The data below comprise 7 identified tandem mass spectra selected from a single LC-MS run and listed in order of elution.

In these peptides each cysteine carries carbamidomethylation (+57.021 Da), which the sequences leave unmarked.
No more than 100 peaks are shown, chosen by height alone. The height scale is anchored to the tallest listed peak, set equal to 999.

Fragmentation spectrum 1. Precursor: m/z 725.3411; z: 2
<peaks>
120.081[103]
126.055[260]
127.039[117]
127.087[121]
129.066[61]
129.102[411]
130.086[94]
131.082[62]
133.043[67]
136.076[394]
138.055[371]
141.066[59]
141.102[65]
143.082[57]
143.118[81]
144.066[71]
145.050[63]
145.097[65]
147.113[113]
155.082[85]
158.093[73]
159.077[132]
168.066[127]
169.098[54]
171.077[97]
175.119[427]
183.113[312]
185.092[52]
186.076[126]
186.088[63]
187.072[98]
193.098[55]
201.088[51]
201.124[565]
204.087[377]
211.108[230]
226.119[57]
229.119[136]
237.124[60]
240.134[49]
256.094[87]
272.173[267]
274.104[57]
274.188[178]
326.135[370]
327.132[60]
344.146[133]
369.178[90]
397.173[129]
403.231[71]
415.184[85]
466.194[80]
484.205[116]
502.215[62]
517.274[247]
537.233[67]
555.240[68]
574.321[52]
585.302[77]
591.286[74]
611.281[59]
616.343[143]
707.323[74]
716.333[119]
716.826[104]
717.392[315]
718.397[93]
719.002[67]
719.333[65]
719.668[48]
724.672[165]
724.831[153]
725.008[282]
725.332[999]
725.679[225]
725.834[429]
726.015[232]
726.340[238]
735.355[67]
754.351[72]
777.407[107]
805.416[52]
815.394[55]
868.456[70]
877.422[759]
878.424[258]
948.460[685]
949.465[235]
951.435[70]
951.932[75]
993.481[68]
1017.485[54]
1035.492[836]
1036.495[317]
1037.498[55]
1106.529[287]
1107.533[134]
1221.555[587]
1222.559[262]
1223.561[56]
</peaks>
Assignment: EVDASACTVNEVR
Confidence: 0.99
PTMs: only the fixed ones | Monoisotopic mass: 1448.6566 Da
Ion assignments: 175.119 -> y1+, 274.188 -> y2+, 403.231 -> y3+, 517.274 -> y4+, 616.343 -> y5+, 717.392 -> y6+, 877.422 -> y7+, 948.460 -> y8+, 1035.492 -> y9+, 1106.529 -> y10+, 1221.555 -> y11+, 611.281 -> y11++, 229.119 -> b2+, 344.146 -> b3+, 415.184 -> b4+, 502.215 -> b5+, 158.093 -> y1-NH3+, 1017.485 -> y9-H2O+, 211.108 -> b2-H2O+, 326.135 -> b3-H2O+, 397.173 -> b4-H2O+, 484.205 -> b5-H2O+, 555.240 -> b6-H2O+, 201.124 -> a2+, 716.333 -> precursor-H2O++, 725.332 -> precursor++, 131.082 -> internal-AS-CO, 141.066 -> internal-AS-H2O, 159.077 -> internal-AS, 187.072 -> internal-DA, 256.094 -> internal-DAS-H2O, 274.104 -> internal-DAS, 133.043 -> Imm-C(cam), 718.397 -> y6+ 13C, 725.834 -> precursor++ 13C, 726.340 -> precursor++ 13C2, 878.424 -> y7+ 13C, 949.465 -> y8+ 13C, 1036.495 -> y9+ 13C, 1037.498 -> y9+ 13C2, 1107.533 -> y10+ 13C, 1222.559 -> y11+ 13C, 1223.561 -> y11+ 13C2

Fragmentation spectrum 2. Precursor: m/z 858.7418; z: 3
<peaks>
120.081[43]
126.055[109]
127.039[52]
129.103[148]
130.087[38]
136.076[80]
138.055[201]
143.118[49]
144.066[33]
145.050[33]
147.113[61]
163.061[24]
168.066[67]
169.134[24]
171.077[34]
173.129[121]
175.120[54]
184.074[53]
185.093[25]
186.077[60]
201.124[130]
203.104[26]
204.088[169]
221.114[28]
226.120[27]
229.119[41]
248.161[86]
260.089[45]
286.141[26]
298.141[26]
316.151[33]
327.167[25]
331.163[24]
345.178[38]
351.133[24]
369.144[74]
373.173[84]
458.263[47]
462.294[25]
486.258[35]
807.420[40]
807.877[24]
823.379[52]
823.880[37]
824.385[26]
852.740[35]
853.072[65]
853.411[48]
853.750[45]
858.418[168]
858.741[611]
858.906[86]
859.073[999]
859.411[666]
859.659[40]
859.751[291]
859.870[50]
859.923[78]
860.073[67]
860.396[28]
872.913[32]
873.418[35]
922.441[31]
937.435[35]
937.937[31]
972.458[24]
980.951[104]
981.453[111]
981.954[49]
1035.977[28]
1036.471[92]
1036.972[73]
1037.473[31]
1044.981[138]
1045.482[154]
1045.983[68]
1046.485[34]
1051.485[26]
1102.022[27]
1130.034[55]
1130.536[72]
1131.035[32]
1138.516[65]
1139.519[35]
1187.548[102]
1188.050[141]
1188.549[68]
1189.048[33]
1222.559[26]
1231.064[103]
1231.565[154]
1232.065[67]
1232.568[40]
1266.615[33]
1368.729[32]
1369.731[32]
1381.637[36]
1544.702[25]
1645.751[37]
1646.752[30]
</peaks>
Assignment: ISDGIQSEVTYDKSEDSEETITK
Confidence: 0.99
PTMs: none | Monoisotopic mass: 2573.1868 Da
Ion assignments: 147.113 -> y1+, 248.161 -> y2+, 462.294 -> y4+, 807.420 -> y7+, 922.441 -> y8+, 1051.485 -> y9+, 1138.516 -> y10+, 1266.615 -> y11+, 1381.637 -> y12+, 1544.702 -> y13+, 1645.751 -> y14+, 823.379 -> y14++, 872.913 -> y15++, 937.435 -> y16++, 980.951 -> y17++, 1044.981 -> y18++, 1130.034 -> y20++, 1187.548 -> y21++, 1231.064 -> y22++, 201.124 -> b2+, 316.151 -> b3+, 373.173 -> b4+, 486.258 -> b5+, 129.103 -> y1-H2O+, 130.087 -> y1-NH3+, 1035.977 -> y18-H2O++, 1036.471 -> y18-NH3++, 298.141 -> b3-H2O+, 173.129 -> a2+, 345.178 -> a4+, 458.263 -> a5+, 852.740 -> precursor-H2O+++, 853.072 -> precursor-NH3+++, 858.741 -> precursor+++, 229.119 -> internal-EV, 260.089 -> internal-SDG, 286.141 -> internal-DGI, 331.163 -> internal-DKS, 136.076 -> Imm-Y, 823.880 -> y14++ 13C, 824.385 -> y14++ 13C2, 853.411 -> precursor-NH3+++ 13C, 853.750 -> precursor-NH3+++ 13C2, 859.073 -> precursor+++ 13C, 859.411 -> precursor+++ 13C2, 859.751 -> precursor+++ 13C3, 873.418 -> y15++ 13C, 937.937 -> y16++ 13C, 981.453 -> y17++ 13C, 981.954 -> y17++ 13C2, 1036.972 -> y18-NH3++ 13C, 1037.473 -> y18-NH3++ 13C2, 1045.482 -> y18++ 13C, 1045.983 -> y18++ 13C2, 1046.485 -> y18++ 13C3, 1130.536 -> y20++ 13C, 1131.035 -> y20++ 13C2, 1139.519 -> y10+ 13C, 1188.050 -> y21++ 13C, 1188.549 -> y21++ 13C2, 1189.048 -> y21++ 13C3, 1231.565 -> y22++ 13C, 1232.065 -> y22++ 13C2, 1232.568 -> y22++ 13C3, 1646.752 -> y14+ 13C

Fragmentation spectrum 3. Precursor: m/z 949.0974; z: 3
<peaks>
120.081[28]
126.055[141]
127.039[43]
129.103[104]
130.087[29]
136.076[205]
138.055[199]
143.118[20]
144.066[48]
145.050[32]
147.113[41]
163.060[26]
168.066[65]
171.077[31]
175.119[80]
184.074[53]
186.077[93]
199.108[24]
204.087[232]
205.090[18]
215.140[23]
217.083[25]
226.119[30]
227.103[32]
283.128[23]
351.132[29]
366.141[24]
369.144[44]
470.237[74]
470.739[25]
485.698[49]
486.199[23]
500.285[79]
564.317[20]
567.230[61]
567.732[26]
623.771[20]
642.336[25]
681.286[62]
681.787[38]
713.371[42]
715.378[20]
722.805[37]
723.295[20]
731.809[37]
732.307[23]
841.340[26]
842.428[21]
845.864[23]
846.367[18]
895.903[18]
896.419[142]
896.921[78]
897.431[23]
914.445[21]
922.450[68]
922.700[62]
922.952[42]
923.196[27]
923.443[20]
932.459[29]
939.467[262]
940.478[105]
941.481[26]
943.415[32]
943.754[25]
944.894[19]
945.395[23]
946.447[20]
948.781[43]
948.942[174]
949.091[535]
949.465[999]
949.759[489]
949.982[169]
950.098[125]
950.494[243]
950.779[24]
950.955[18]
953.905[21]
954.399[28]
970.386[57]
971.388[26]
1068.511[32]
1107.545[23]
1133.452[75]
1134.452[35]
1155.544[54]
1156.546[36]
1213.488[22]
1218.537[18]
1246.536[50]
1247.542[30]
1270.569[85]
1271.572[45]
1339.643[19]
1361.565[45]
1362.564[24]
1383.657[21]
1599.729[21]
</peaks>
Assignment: TRHDSEDEYIDTLDSEPEATTQHR
Confidence: 0.99
PTMs: none | Monoisotopic mass: 2844.2434 Da | Protein match: ACB domain-containing protein (A0A8R1WLM1)
Ion assignments: 175.119 -> y1+, 642.336 -> y5+, 713.371 -> y6+, 939.467 -> y8+, 470.237 -> y8++, 1068.511 -> y9+, 1155.544 -> y10+, 1270.569 -> y11+, 1383.657 -> y12+, 1599.729 -> y14+, 841.340 -> b7+, 970.386 -> b8+, 485.698 -> b8++, 1133.452 -> b9+, 567.230 -> b9++, 1246.536 -> b10+, 623.771 -> b10++, 1361.565 -> b11+, 681.286 -> b11++, 731.809 -> b12++, 845.864 -> b14++, 953.905 -> b16++, 722.805 -> b12-H2O++, 723.295 -> b12-NH3++, 944.894 -> b16-H2O++, 1218.537 -> a10+, 943.415 -> precursor-NH3+++, 949.091 -> precursor+++, 199.108 -> internal-EP-CO, 215.140 -> internal-TL, 217.083 -> internal-SE, 227.103 -> internal-EP, 136.076 -> Imm-Y, 470.739 -> y8++ 13C, 486.199 -> b8++ 13C, 567.732 -> b9++ 13C, 681.787 -> b11++ 13C, 732.307 -> b12++ 13C, 846.367 -> b14++ 13C, 940.478 -> y8+ 13C, 941.481 -> y8+ 13C2, 943.754 -> precursor-NH3+++ 13C, 945.395 -> b16-H2O++ 13C, 954.399 -> b16++ 13C, 971.388 -> b8+ 13C, 1134.452 -> b9+ 13C, 1156.546 -> y10+ 13C, 1247.542 -> b10+ 13C, 1271.572 -> y11+ 13C, 1362.564 -> b11+ 13C

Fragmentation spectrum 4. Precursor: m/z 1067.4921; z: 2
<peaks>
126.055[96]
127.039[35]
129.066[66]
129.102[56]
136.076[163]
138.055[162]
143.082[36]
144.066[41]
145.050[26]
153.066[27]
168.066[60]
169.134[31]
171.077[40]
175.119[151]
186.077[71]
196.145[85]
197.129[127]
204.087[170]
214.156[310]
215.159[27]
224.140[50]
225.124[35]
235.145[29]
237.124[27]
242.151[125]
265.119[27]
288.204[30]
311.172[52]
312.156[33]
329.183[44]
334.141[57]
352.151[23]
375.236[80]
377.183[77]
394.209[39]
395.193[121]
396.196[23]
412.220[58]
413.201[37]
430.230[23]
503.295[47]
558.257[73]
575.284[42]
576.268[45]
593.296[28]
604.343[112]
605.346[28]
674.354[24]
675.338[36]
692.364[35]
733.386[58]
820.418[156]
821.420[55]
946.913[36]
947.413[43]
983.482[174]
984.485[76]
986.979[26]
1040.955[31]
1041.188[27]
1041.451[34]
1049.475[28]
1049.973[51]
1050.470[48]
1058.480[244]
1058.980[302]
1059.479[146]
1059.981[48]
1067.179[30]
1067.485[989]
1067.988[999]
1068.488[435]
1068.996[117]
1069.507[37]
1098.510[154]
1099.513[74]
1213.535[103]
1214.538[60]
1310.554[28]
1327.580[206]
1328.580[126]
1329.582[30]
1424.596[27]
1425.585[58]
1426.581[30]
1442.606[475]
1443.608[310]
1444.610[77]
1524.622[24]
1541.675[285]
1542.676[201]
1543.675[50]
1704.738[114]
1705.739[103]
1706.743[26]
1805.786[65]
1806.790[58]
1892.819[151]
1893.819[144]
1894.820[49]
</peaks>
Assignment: QISTYVDNDDYSETQSIR
Confidence: 0.99
PTMs: none | Monoisotopic mass: 2132.9498 Da
Ion assignments: 175.119 -> y1+, 288.204 -> y2+, 375.236 -> y3+, 503.295 -> y4+, 604.343 -> y5+, 733.386 -> y6+, 820.418 -> y7+, 983.482 -> y8+, 1098.510 -> y9+, 1213.535 -> y10+, 1327.580 -> y11+, 1442.606 -> y12+, 1541.675 -> y13+, 1704.738 -> y14+, 1805.786 -> y15+, 1892.819 -> y16+, 946.913 -> y16++, 242.151 -> b2+, 329.183 -> b3+, 430.230 -> b4+, 593.296 -> b5+, 692.364 -> b6+, 1310.554 -> y11-NH3+, 1424.596 -> y12-H2O+, 1425.585 -> y12-NH3+, 224.140 -> b2-H2O+, 225.124 -> b2-NH3+, 311.172 -> b3-H2O+, 312.156 -> b3-NH3+, 412.220 -> b4-H2O+, 413.201 -> b4-NH3+, 575.284 -> b5-H2O+, 576.268 -> b5-NH3+, 674.354 -> b6-H2O+, 675.338 -> b6-NH3+, 214.156 -> a2+, 1058.480 -> precursor-H2O++, 1067.485 -> precursor++, 237.124 -> internal-TY-CO, 265.119 -> internal-TY, 334.141 -> internal-STY-H2O, 352.151 -> internal-STY, 136.076 -> Imm-Y, 215.159 -> a2+ 13C, 605.346 -> y5+ 13C, 821.420 -> y7+ 13C, 947.413 -> y16++ 13C, 984.485 -> y8+ 13C, 1058.980 -> precursor-H2O++ 13C, 1059.479 -> precursor-H2O++ 13C2, 1059.981 -> precursor-H2O++ 13C3, 1067.988 -> precursor++ 13C, 1068.488 -> precursor++ 13C2, 1068.996 -> precursor++ 13C3, 1099.513 -> y9+ 13C, 1214.538 -> y10+ 13C, 1328.580 -> y11+ 13C, 1329.582 -> y11+ 13C2, 1426.581 -> y12-NH3+ 13C, 1443.608 -> y12+ 13C, 1444.610 -> y12+ 13C2, 1542.676 -> y13+ 13C, 1543.675 -> y13+ 13C2, 1705.739 -> y14+ 13C, 1706.743 -> y14+ 13C2, 1806.790 -> y15+ 13C, 1893.819 -> y16+ 13C, 1894.820 -> y16+ 13C2

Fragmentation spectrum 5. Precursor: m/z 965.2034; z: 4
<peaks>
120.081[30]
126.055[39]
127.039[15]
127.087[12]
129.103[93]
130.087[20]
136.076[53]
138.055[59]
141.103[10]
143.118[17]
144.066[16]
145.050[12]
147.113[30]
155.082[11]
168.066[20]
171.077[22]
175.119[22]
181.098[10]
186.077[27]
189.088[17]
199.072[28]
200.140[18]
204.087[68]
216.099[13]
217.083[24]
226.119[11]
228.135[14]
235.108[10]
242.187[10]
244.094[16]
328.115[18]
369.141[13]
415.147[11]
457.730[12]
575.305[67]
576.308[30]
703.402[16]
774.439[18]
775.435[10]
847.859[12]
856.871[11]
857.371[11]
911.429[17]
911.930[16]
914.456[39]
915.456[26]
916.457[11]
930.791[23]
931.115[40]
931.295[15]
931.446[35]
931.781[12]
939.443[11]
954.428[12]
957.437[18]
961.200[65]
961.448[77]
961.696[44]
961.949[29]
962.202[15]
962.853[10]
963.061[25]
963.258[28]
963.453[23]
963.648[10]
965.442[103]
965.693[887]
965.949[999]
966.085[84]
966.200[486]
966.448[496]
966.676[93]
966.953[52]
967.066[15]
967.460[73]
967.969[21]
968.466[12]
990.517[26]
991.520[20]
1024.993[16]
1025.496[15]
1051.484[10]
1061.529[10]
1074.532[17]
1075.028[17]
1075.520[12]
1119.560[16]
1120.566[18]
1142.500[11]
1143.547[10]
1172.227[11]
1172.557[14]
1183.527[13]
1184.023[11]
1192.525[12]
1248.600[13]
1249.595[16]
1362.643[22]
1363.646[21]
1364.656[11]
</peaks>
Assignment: ESESYENGKDETDKVVNIEDTLNEESEAKPTTEK
Confidence: 0.90
PTMs: none | Monoisotopic mass: 3856.7498 Da
Ion assignments: 147.113 -> y1+, 575.305 -> y5+, 703.402 -> y6+, 774.439 -> y7+, 990.517 -> y9+, 1119.560 -> y10+, 1248.600 -> y11+, 1362.643 -> y12+, 217.083 -> b2+, 129.103 -> y1-H2O+, 130.087 -> y1-NH3+, 199.072 -> b2-H2O+, 328.115 -> b3-H2O+, 415.147 -> b4-H2O+, 847.859 -> b15-NH3++, 1183.527 -> b21-NH3++, 189.088 -> a2+, 136.076 -> Imm-Y, 576.308 -> y5+ 13C, 775.435 -> y7+ 13C, 991.520 -> y9+ 13C, 1120.566 -> y10+ 13C, 1184.023 -> b21-NH3++ 13C, 1249.595 -> y11+ 13C, 1363.646 -> y12+ 13C, 1364.656 -> y12+ 13C2

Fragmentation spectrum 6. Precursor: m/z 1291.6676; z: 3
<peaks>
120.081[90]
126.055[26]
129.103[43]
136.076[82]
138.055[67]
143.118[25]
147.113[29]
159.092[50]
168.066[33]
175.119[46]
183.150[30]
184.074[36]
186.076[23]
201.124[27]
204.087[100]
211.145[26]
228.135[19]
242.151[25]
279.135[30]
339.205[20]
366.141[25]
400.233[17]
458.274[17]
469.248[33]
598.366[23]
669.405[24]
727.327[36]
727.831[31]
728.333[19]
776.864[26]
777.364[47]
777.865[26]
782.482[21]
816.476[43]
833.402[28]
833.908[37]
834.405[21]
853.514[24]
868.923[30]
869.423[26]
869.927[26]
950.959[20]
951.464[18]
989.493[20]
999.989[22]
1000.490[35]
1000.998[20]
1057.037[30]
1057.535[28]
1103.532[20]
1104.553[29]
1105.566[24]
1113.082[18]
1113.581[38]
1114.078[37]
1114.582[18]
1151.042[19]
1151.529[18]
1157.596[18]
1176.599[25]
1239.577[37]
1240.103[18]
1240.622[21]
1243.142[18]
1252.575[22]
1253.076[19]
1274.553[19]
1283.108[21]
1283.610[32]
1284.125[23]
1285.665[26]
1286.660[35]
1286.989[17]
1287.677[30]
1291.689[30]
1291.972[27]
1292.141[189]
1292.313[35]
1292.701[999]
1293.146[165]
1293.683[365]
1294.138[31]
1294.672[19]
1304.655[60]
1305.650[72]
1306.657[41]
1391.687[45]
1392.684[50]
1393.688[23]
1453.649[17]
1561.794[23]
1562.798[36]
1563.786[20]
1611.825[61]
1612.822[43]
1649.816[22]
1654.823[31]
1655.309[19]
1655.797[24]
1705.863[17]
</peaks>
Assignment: EPVGFYTDMWAVGVLAYVLLSGLSPFAGNNDIDTLK
Confidence: 0.90
PTMs: none | Monoisotopic mass: 3871.9383 Da
Ion assignments: 147.113 -> y1+, 989.493 -> y9+, 1304.655 -> y12+, 1391.687 -> y13+, 1561.794 -> y15+, 1453.649 -> b13+, 129.103 -> y1-H2O+, 120.081 -> Imm-F, 136.076 -> Imm-Y, 159.092 -> Imm-W, 1305.650 -> y12+ 13C, 1306.657 -> y12+ 13C2, 1392.684 -> y13+ 13C, 1393.688 -> y13+ 13C2, 1562.798 -> y15+ 13C

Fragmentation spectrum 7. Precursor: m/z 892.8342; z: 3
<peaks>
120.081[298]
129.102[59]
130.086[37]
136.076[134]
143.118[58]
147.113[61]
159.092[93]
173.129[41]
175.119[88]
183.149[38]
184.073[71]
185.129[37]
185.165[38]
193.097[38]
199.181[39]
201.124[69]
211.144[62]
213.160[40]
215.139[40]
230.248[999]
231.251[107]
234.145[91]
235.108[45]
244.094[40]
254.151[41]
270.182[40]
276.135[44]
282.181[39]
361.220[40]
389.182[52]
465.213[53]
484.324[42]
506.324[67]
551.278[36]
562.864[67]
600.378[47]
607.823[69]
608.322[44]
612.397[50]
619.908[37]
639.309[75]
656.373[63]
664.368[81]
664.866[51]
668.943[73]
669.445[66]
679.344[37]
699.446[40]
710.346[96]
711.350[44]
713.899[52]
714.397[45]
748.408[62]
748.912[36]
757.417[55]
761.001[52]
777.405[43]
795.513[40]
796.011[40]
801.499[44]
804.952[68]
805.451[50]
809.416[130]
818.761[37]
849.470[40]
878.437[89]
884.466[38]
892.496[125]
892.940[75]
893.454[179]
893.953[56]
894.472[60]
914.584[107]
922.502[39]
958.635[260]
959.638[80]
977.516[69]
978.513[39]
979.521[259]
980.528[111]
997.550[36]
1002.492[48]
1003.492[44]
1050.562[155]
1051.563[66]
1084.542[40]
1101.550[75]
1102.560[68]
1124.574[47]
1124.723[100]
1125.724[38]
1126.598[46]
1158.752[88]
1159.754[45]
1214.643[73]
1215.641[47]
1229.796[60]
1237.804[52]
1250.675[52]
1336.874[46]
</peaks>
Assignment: NPWLWASFVLLVSIAGLVAYDVSR
Confidence: 0.99
PTMs: none | Monoisotopic mass: 2675.4475 Da
Ion assignments: 175.119 -> y1+, 361.220 -> y3+, 639.309 -> y5+, 710.346 -> y6+, 809.416 -> y7+, 922.502 -> y8+, 979.521 -> y9+, 1050.562 -> y10+, 1250.675 -> y12+, 1002.492 -> b8+, 1101.550 -> b9+, 1214.643 -> b10+, 270.182 -> internal-GLV, 120.081 -> Imm-F, 136.076 -> Imm-Y, 159.092 -> Imm-W, 711.350 -> y6+ 13C, 980.528 -> y9+ 13C, 1003.492 -> b8+ 13C, 1051.563 -> y10+ 13C, 1102.560 -> b9+ 13C, 1215.641 -> b10+ 13C

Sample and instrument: The sample comes from Bombyx mori. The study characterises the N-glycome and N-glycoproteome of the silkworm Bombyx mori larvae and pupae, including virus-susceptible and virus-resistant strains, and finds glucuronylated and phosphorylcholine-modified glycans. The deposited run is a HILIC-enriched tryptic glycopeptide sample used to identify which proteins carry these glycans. Digest: trypsin. These are HCD spectra acquired on Q Exactive HF.